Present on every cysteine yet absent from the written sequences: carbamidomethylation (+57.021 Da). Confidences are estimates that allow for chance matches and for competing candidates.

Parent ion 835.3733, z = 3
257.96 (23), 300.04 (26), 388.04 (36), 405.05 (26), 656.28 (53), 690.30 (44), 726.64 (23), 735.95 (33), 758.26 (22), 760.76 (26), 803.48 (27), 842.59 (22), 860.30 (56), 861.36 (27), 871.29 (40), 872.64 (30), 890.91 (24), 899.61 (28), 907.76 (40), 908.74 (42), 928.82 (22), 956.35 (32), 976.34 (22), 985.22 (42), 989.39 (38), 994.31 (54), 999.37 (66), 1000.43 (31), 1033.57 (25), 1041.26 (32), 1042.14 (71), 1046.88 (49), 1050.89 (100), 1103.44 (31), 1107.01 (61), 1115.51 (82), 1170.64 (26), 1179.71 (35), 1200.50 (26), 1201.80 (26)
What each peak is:
ion	m/z
y3	405.05
y6	690.30
y7	803.48
y8	860.30
y9	989.39
y10	1103.44
b3	300.04
b6	656.28
b8	871.29
b9	999.37
b12	1200.50
b15^2	758.26
b18^2	907.76
b20^2	994.31
b21^2	1050.89
y2-H2O	257.96
b19-H2O^2	956.35
y8+i	861.36
b9+i	1000.43
Proposed peptide: LDALDQSQQGGSSNNEGLDGIEQE
Probability correct: 0.90
Mods: none
Error: +1.4 ppm
Backbone bonds with an ion: 12 of 23
From protein: 26S proteasome regulatory subunit 6A (tbp1, O14126)
Location: 7-30
Organism: Schizosaccharomyces pombe
Observed mass: 2503.098 Da
Residues the ladder does not order: L1-A3, L4-Q6, S7-Q8, G10-S12, S13-N14, D19-G20, E22-E24

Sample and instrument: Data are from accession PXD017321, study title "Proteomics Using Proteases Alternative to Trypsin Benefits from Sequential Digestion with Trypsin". The biological source of the sample is Schizosaccharomyces pombe OY26. Recorded for this sample: strain: oy26; material: whole cell lysate; extract: in-gel digest with GluC. The digestion used Glu-C. Acquisition: CID on LTQ Orbitrap Elite. Fragment masses are of low resolution, good to about 0.5 m/z.